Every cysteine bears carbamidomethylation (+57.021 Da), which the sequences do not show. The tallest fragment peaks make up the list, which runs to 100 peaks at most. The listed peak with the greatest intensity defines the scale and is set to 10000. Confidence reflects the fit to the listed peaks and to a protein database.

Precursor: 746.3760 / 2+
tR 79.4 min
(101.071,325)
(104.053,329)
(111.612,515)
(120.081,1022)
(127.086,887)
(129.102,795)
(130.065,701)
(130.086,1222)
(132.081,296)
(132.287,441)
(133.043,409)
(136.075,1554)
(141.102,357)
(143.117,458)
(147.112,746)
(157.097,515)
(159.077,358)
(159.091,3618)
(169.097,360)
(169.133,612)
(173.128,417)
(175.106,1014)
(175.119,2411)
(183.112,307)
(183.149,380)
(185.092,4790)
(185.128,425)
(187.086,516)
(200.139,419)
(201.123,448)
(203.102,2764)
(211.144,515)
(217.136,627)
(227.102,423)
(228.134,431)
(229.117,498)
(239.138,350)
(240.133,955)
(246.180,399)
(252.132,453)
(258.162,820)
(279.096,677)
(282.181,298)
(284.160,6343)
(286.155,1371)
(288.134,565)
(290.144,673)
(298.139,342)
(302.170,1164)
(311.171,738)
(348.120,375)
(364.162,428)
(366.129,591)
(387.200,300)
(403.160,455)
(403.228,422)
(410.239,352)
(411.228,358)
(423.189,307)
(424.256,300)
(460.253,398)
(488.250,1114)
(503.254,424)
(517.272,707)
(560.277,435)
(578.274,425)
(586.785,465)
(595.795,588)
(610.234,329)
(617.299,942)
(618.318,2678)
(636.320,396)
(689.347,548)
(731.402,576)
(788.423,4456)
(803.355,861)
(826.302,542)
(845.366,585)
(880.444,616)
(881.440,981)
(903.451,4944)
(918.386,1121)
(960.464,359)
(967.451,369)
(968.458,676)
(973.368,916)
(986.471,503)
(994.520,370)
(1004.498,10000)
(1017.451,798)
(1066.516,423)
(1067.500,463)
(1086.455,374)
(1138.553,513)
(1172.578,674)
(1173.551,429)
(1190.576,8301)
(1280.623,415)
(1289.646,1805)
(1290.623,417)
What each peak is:
ion	m/z
y(1) +R	175.119
y(2) +D	290.144
y(3) +L	403.228
y(4) +N	517.272
y(5) +T	618.318
y(6) +L	731.402
y(7) +G	788.423
y(8) +D	903.451
y(9) +T	1004.498
y(10) +W	1190.576
y(10)++	595.795
y(11) +V	1289.646
b(2) +TT	203.102
b(3) +V	302.170
b(4) +W	488.250
y(10)-NH3	1173.551
y(10)-H2O++	586.785
y(11)-H2O++	636.320
b(2)-H2O	185.092
b(3)-H2O	284.160
a(2)	175.106
a(4)	460.253
internal TV-CO	173.128
internal TV-H2O	183.112
internal NL-CO	200.139
internal TV	201.123
internal NL	228.134
internal LD	229.117
internal VW	286.155
internal WT	288.134
internal TVW	387.200
internal WTD	403.160
imm(W)	159.091
First choice: TTVWTDGLTNLDR 99%
Chemical formula: C64H102N18O23
Calculated monoisotopic mass: 1490.7365 Da
Bond coverage: 11 of 12
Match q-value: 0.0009
Taxon: Marchantia polymorpha
Measured neutral mass: 1490.737 Da

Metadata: Sampled organism(s): Marchantia polymorpha. Conditions of this sample: run type: fraction series; material: thallus with rhizoids; pooled conditions: Tak-1, Tak-2, Mpfer-1, Mpmri-1; extract: strong cation exchange fractionation; fraction: SCX fraction 5. Proteins were digested with trypsin. Spectra were recorded on Q Exactive Plus using HCD fragmentation.